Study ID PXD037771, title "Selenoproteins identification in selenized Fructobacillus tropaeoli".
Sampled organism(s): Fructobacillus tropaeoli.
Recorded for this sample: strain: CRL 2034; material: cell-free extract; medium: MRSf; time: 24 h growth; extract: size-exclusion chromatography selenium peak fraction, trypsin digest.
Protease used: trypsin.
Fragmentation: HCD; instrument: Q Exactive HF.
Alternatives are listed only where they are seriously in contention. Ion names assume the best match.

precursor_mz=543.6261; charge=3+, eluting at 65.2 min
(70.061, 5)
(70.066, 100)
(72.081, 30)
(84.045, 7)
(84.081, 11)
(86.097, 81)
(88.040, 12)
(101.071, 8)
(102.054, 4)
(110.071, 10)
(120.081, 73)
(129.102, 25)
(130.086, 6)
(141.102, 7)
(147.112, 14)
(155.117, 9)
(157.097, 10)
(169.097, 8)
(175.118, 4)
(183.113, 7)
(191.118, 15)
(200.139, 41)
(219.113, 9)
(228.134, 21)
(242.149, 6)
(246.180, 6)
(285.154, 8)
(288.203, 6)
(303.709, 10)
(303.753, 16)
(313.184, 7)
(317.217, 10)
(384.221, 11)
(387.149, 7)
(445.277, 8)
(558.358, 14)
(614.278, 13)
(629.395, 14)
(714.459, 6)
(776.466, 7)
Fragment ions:
| m/z | ion |
|---|---|
| 70.07 | immonium P |
| 72.08 | immonium V |
| 84.05 | immonium Q-NH3 |
| 84.08 | immonium K-NH3 |
| 86.10 | immonium L/I |
| 88.04 | immonium D |
| 101.07 | immonium Q |
| 120.08 | immonium F |
| 129.10 | y1-H2O |
| 130.09 | y1-NH3 |
| 141.10 | int(PA-CO) |
| 147.11 | y1 |
| 157.10 | int(GV) |
| 169.10 | int(PA) |
| 191.12 | int(AF-CO) |
| 200.14 | a2 |
| 219.11 | int(AF) |
| 228.13 | b2 |
| 242.15 | int(LQ) |
| 246.18 | y2 |
| 285.15 | b3 |
| 313.18 | int(ALQ) |
| 317.22 | y3 |
| 384.22 | b4 |
| 387.15 | int(GVDD) |
| 445.28 | y4 |
| 558.36 | y5 |
| 614.28 | b6 |
| 629.40 | y6 |
| 776.47 | y7 |
Best candidate: NLGVDDPAAFALQAVK
Confidence in the match: 99%
Chemical formula: C73H117N19O23
Calculated monoisotopic mass: 1627.8570 Da
Precursor mass error: -0.3 ppm
Matched intensity: 88%